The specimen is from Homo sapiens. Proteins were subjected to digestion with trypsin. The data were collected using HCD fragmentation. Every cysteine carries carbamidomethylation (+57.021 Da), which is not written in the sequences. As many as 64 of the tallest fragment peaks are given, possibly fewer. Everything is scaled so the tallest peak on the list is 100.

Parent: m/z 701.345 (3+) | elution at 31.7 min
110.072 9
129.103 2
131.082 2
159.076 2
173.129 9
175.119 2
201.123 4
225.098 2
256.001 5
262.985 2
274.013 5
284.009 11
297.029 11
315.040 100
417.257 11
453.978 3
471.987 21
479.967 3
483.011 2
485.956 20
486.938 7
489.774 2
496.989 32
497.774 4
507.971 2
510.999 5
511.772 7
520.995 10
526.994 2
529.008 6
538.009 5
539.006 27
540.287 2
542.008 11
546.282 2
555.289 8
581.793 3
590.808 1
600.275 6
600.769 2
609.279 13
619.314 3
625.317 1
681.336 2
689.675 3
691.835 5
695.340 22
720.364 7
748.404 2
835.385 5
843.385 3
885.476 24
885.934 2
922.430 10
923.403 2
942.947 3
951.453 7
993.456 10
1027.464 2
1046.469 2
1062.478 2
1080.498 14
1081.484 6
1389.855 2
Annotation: 175.12 is y1, 417.26 is y3, 619.31 is y5, 720.36 is y6, 835.39 is y7, 922.43 is y8, 993.46 is y9, 1080.50 is y10, 609.28 is y11^2+, 885.93 is y15^2+, 951.45 is y16^2+, 201.12 is b2, 885.48 is b7, 511.77 is b8^2+, 555.29 is b9^2+, 590.81 is b10^2+, 691.84 is b12^2+, 843.39 is b15^2+, 1062.48 is y10-H2O, 600.28 is y11-H2O^2+, 600.77 is y11-NH3^2+, 942.95 is y16-NH3^2+, 546.28 is b9-H2O^2+, 581.79 is b10-H2O^2+, 625.32 is b11-H2O^2+, 173.13 is a2, 695.34 is precursor-H2O^3+, 110.07 is immonium H
Candidates:
1. SLMFRLHHSASDTSDKNR, 99%
Modifications: none; Explained intensity: 38%; Backbone bonds with an ion: 11 of 17; From protein: Rho GTPase-activating protein 15 (ARHGAP15, Q53QZ3); Position in protein: 233-250; Organism: Homo sapiens; Stretches of unproven order: S1-L2, F4-H7, S14-D15, K16-N17